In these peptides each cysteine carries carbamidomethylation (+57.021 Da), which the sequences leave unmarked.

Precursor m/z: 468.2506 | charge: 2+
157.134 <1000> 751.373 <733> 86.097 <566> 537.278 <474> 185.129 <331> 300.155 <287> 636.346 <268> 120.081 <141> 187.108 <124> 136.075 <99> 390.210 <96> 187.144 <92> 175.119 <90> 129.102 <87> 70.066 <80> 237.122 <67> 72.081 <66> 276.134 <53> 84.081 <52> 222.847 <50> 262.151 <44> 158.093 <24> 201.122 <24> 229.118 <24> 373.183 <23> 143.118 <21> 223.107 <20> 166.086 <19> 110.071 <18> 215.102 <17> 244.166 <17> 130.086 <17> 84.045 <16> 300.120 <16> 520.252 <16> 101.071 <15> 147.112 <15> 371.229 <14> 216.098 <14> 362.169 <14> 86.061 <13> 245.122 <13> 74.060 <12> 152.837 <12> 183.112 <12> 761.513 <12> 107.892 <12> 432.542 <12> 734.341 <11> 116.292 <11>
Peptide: ALDVFQSR
How sure: confident, 99%
Not ruled out: none close
Theoretical neutral mass: 934.4872 Da; Mass error: -0.6 ppm; Bonds covered: 6 of 7; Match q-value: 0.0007; Measured neutral mass: 934.487 Da
Labelled peaks: {"imm V": 72.081, "imm Q-17": 84.045, "imm L/I": 86.097, "imm Q": 101.071, "imm F": 120.081, "a2": 157.134, "y1-17": 158.093, "y1": 175.119, "b2": 185.129, "int(DV-28)": 187.108, "int(LD-28)": 201.122, "int(DV)": 215.102, "int(QS)": 216.098, "int(LD)": 229.118, "y2-17": 245.122, "y2": 262.151, "int(FQ)": 276.134, "b3": 300.155, "int(DVF)": 362.169, "y3-17": 373.183, "y3": 390.210, "y4-17": 520.252, "y4": 537.278, "y5": 636.346, "y6-17": 734.341, "y6": 751.373}

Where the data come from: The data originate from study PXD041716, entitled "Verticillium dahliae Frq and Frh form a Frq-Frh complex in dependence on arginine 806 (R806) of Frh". The biological source of the sample is Verticillium dahliae JR2. enzyme=trypsin. Acquired on Q Exactive HF. The peak lists were processed by MaxQuant, which moves fragments of known charge to their 1+ m/z.